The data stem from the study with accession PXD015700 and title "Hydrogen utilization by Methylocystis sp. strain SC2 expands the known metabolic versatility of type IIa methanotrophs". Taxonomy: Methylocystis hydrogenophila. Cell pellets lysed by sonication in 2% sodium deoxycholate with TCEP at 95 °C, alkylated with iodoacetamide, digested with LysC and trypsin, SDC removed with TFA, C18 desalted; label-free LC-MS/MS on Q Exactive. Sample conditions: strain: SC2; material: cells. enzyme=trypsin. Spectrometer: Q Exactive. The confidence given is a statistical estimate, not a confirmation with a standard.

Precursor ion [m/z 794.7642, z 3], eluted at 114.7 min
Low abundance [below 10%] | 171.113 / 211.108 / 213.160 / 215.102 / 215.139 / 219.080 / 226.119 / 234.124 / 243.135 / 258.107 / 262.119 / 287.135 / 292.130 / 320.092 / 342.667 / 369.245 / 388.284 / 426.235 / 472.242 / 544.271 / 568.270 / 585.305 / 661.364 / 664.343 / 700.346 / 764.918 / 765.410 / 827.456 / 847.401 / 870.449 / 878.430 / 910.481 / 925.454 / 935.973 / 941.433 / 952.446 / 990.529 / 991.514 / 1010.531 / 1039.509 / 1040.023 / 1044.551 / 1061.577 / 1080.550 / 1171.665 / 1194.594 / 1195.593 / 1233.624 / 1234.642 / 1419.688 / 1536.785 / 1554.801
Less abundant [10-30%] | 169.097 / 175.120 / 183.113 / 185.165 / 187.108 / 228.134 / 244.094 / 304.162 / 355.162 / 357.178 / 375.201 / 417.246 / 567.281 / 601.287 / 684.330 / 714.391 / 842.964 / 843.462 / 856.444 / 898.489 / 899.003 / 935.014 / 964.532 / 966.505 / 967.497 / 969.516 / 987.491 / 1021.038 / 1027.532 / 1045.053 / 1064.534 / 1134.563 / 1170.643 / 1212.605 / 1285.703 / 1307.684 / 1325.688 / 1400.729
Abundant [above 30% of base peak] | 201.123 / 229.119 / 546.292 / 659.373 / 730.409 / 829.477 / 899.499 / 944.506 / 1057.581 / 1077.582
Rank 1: EVLNELGVKDDLLDVALELER [0.99]
Modified residues: none
Bonds covered: 17 of 20
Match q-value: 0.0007
Measured neutral mass: 2381.271 Da
Interpreted peaks: 171.113 (int LG), 175.120 (y1), 185.165 (int VL-CO), 187.108 (int DV-CO), 201.123 (a2), 211.108 (b2-H2O), 213.160 (int VL), 215.102 (int DV), 215.139 (int EL-CO), 228.134 (int LN), 229.119 (b2), 243.135 (int EL), 244.094 (int NE), 287.135 (y2-NH3), 304.162 (y2), 357.178 (int LNE), 417.246 (y3), 472.242 (int KDDL), 546.292 (y4), 567.281 (b5-H2O), 568.270 (b5-NH3), 659.373 (y5), 730.409 (y6), 764.918 (y13 2+), 829.477 (y7), 842.964 (y15 2+), 843.462 (y15 2+ 13C), 899.499 (y16 2+), 910.481 (b17-NH3 2+), 944.506 (y8), 964.532 (b9-H2O), 1021.038 (y18 2+), 1057.581 (y9), 1077.582 (y19 2+), 1080.550 (b10-NH3), 1194.594 (b11-H2O), 1195.593 (b11-NH3), 1212.605 (b11), 1285.703 (y11), 1307.684 (b12-H2O), 1325.688 (b12), 1400.729 (y12), 1536.785 (b14-NH3)